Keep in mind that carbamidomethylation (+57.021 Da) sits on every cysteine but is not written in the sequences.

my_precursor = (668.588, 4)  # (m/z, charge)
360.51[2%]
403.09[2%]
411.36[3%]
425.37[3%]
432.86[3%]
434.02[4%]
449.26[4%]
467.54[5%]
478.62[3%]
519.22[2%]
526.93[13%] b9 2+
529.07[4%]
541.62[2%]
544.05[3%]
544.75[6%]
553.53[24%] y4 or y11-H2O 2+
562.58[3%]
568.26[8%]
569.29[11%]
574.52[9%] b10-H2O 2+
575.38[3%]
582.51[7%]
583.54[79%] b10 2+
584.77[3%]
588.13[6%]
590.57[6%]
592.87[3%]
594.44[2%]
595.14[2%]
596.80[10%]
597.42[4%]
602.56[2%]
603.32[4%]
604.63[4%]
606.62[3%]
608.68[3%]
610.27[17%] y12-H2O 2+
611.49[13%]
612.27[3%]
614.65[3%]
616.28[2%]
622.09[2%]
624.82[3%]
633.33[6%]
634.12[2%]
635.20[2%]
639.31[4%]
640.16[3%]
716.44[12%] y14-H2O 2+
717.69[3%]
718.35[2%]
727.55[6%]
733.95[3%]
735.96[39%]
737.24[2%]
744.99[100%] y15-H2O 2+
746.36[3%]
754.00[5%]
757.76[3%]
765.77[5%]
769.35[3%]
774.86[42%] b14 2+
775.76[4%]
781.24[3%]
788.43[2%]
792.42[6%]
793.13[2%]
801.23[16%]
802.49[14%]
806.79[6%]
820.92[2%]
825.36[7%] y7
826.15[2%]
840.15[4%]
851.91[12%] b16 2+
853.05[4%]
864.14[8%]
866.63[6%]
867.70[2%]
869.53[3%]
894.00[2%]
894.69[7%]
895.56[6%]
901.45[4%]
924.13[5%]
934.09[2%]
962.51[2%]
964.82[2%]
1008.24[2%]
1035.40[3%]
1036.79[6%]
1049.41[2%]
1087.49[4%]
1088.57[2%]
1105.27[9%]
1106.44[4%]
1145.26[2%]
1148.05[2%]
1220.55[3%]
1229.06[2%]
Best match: QRPGQGLEWIGVINPGSGGTNYNEK (confidence 98%)
Modifications: none
Backbone bonds with an ion: 5 of 24
Neutral mass: 2670.323 Da
Order not shown by the fragments: Q1-W9, G11-N14, P15-G16, S17-G18, G19-K25

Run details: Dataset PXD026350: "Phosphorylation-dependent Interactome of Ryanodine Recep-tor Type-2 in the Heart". The sample analysed here came from Mus musculus. Experimental condition: material: heart ventricle lysate. Enzyme used for proteolysis: trypsin. Recorded with CID fragmentation (instrument: LTQ Orbitrap Discovery). Fragments were measured at unit resolution, so match them within 0.5 m/z.